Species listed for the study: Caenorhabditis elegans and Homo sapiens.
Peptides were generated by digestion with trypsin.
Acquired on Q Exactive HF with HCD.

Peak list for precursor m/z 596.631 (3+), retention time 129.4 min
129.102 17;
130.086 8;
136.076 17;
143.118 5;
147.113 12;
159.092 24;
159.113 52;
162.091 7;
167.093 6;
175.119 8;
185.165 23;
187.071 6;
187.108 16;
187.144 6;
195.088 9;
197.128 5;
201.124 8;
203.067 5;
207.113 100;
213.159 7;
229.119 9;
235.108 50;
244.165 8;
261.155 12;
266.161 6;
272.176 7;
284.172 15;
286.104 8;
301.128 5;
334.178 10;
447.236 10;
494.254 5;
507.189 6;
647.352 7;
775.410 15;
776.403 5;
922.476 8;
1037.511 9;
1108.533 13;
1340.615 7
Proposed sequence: SVWIGHPYMDIIDNK
Match probability: 90%
Molecular formula: C82H122N20O23S; Share of listed intensity explained: 33%; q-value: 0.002; Neutral mass: 1786.871 Da
Ion assignments:
ion	m/z
y1-18	129.102
y1-17	130.086
imm Y	136.076
y1	147.113
imm W	159.092
a2	159.113
b2	187.108
y2	261.155
WIGH internal	494.254
PYMD internal	507.189
y9	1108.533